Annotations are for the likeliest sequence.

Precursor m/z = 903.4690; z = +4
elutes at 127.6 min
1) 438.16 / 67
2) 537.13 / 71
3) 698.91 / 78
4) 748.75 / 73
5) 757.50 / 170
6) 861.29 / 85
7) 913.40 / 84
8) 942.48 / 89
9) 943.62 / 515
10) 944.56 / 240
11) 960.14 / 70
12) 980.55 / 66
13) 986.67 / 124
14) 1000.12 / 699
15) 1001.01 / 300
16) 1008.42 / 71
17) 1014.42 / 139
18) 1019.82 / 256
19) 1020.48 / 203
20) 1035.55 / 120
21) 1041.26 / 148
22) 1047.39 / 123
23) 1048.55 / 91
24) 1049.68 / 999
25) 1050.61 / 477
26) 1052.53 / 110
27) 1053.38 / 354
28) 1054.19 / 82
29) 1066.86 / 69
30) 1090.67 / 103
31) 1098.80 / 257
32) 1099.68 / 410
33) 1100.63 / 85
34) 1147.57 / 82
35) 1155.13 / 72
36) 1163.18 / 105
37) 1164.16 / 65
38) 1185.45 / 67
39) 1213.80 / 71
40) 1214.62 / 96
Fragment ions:
mz,ion
913.40,y8
943.62,y16++
1000.12,y17++ +L
1049.68,y18++ +V
1163.18,y20++ +QV
1213.80,y21++ +T
1185.45,b12
757.50,b15++ +TQV
438.16,b5-NH3
1098.80,b21-H2O++ or y19++
Top candidate: AVGNIVTGTDEQTQVVLNC(cam)DVLSHFPNLLSHPK(+8) (high)
Mods: carbamidomethylation on C19 and a heavy SILAC label on K33
Elemental formula: C151[13C]6H252N42[15N]2O51S
Precursor error: +3.5 ppm
Cleavages seen: 6 of 32
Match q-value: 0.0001
From protein: Importin subunit alpha-4 (KPNA3, O00505)
Position in protein: 307-339
Protein's organism: Homo sapiens

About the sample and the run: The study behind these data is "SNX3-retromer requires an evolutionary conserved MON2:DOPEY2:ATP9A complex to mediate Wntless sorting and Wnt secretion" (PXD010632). Sample species: Homo sapiens. Digest: trypsin. Acquisition: CID on LTQ Orbitrap Velos. The fragment scans are low resolution (about ±0.5 m/z).